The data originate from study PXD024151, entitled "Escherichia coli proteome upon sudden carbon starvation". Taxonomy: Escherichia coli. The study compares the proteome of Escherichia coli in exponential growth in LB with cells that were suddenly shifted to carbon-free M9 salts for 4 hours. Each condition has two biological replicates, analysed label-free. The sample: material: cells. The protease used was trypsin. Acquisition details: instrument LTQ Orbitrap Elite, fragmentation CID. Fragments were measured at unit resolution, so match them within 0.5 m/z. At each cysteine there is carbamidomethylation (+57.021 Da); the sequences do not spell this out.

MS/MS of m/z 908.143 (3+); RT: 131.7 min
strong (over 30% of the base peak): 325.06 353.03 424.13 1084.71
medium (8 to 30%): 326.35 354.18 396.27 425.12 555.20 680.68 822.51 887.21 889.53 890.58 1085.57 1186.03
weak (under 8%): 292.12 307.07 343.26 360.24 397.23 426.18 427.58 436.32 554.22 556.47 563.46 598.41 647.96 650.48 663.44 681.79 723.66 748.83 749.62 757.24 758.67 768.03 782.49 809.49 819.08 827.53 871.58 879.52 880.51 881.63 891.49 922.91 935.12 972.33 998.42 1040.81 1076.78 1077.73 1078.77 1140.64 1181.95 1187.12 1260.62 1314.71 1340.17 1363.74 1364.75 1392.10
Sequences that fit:
* (pyro)-QAGIAMPQVAIYHAPDINAFATGARR - 0.90
Formula: C121H188N36O34S
Monoisotopic mass: 2721.3809 Da
Matched intensity: 56%
Cleavages seen: 8 of 25
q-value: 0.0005
Protein's organism: Escherichia coli
Observed mass: 2721.407 Da
Peak labels: 325.06 = a4, 353.03 = b4, 354.18 = b4 isotope, 396.27 = a5, 424.13 = b5, 425.12 = b5 isotope, 555.20 = b6, 680.68 = y13++, 748.83 = y14++, 879.52 = b9, 880.51 = b17++, 887.21 = y16++, 1084.71 = y20++, 1186.03 = y22++, 1363.74 = b13, 1364.75 = b13 isotope